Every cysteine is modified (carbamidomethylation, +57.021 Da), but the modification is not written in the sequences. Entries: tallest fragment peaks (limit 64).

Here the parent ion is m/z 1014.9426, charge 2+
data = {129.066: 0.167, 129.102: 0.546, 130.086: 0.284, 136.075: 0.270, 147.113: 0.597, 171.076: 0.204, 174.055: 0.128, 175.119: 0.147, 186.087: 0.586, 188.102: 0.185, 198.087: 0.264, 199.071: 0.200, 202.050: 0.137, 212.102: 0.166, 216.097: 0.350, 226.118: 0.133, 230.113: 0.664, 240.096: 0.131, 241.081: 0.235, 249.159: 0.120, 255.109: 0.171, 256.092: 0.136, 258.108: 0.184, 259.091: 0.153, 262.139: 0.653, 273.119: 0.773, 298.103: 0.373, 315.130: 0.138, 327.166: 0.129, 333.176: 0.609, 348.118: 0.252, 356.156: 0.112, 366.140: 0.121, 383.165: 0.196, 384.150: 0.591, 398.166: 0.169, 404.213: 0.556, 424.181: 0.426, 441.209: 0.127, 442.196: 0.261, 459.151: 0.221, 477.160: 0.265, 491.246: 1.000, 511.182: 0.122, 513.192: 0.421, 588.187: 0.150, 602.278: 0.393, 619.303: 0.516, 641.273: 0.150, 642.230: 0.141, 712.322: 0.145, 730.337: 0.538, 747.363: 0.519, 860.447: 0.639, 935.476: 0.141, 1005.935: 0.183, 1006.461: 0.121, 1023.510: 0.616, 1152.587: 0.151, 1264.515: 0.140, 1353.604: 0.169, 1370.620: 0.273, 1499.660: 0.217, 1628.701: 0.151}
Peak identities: y1 = 147.113, y2 = 262.139, y3 = 333.176, y4 = 404.213, y5 = 491.246, y6 = 619.303, y7 = 747.363, y8 = 860.447, y9 = 1023.510, y11 = 1370.620, y12 = 1499.660, y13 = 1628.701, b2 = 216.097, b3 = 273.119, y1-18 = 129.102, y1-17 = 130.086, y6-17 = 602.278, y7-17 = 730.337, y11-17 = 1353.604, b2-18 = 198.087, b2-17 = 199.071, b3-18 = 255.109, b3-17 = 256.092, b4-18 = 383.165, b4-17 = 384.150, b5-17 = 513.192, b6-17 = 642.230, b10-18 = 1264.515, a2 = 188.102, precursor-18^2+ = 1005.935, int. GQ = 186.087, int. SAA-18 = 212.102, int. SAA = 230.113, int. QE-18 = 240.096, int. EE-18 = 241.081, int. QE = 258.108, int. EE = 259.091, int. GQE = 315.130, int. EW[+31.9898] = 348.118, int. EEW[+31.9898]-18 = 459.151, int. EEW[+31.9898] = 477.160, int. W[+31.9898]EY = 511.182, imm(Y) = 136.075
First choice: QSGQEEW[+31.9898]EYLQQSAADK (confidence 90%)
PTMs: dioxidation on W7; Elemental formula: C85H125N23O35; Monoisotopic mass: 2027.8708 Da; Mass error: -0.1 ppm; Share of listed intensity explained: 81%; Bonds covered: 14 of 16; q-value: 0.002; Observed mass: 2027.871 Da; Order taken from the database: Q1-S2, W7-E8

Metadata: The study covers Spodoptera frugiperda and Trichoplusia ni. Sample details: strain: Sf21; material: cells; extract: tryptic peptides, high pH reversed-phase prefractionated; method: MaxQuant Andromeda peak list, HCD FTMS. Protein digestion was performed with trypsin. Fragments with a clear isotope pattern were recalculated as singly charged ions.